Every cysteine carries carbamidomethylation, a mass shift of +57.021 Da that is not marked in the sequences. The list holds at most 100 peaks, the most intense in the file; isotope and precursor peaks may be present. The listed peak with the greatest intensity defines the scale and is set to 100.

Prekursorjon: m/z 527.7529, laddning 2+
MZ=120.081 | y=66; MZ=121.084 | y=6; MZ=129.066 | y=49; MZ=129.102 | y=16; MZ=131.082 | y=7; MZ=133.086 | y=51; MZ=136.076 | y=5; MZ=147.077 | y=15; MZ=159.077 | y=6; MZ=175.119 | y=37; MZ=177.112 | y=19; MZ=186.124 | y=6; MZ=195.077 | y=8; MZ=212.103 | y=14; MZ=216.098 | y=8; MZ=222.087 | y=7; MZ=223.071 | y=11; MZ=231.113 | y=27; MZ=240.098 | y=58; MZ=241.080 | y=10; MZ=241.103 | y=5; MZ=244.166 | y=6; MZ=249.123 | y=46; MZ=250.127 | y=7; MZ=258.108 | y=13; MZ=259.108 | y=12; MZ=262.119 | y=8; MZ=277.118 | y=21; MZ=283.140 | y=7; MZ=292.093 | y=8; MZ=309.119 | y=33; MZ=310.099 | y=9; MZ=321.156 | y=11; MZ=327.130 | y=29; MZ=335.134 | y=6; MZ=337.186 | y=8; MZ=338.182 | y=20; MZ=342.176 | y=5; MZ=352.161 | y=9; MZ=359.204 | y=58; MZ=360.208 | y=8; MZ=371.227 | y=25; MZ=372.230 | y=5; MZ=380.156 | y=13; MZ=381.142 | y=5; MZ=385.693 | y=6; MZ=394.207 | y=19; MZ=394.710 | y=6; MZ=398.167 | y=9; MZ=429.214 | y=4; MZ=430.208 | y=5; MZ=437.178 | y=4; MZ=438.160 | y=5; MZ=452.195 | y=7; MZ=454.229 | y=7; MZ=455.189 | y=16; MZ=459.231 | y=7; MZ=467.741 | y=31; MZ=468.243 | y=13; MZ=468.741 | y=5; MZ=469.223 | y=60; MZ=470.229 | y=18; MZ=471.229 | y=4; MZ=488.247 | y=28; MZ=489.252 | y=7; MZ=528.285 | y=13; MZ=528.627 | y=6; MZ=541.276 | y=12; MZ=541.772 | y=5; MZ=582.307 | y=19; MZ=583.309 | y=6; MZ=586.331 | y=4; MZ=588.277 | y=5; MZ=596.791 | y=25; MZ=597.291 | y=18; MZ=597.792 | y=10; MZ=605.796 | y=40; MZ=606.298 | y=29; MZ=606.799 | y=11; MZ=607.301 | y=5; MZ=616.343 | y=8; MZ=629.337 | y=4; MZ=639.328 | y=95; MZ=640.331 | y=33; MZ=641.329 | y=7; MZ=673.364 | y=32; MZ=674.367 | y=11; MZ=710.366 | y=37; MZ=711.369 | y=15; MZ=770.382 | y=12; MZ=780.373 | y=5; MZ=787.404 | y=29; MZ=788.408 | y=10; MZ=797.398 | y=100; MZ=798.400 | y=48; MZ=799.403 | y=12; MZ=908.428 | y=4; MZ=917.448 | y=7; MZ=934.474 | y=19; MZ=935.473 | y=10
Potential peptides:
- EQSAGIMYR (confidence 0.99)
Mods: none
Elemental formula: C44H71N13O15S
Backbone bonds with an ion: 7 of 8
Source protein: Ly6/PLAUR domain-containing protein 1 (LYPD1, Q8N2G4)
Order taken from the database: E1-Q2
Assignments: 797.398 y7; 639.328 y5; 469.223 y3; 240.098 b2-H2O; 798.400 y7 M+1; 710.366 y6; 175.119 y1; 640.331 y5 M+1; 327.130 b3-H2O; 338.182 y2; 582.307 y4; 470.229 y3 M+1; 455.189 b5-H2O; 711.369 y6 M+1; 258.108 b2; 799.403 y7 M+2; 321.156 y2-NH3; 241.080 b2-NH3; 398.167 b4-H2O; 216.098 int. SAG; 641.329 y5 M+2; 452.195 y3-NH3; 454.229 y8-H2O^2; 283.140 y4-NH3^2; 583.309 y4 M+1; 780.373 y7-NH3; 241.103 b2-H2O M+1; 136.076 Imm-Y; 471.229 y3 M+2; 908.428 y8-NH3

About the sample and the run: The specimen is from Homo sapiens. Acquired with HCD fragmentation.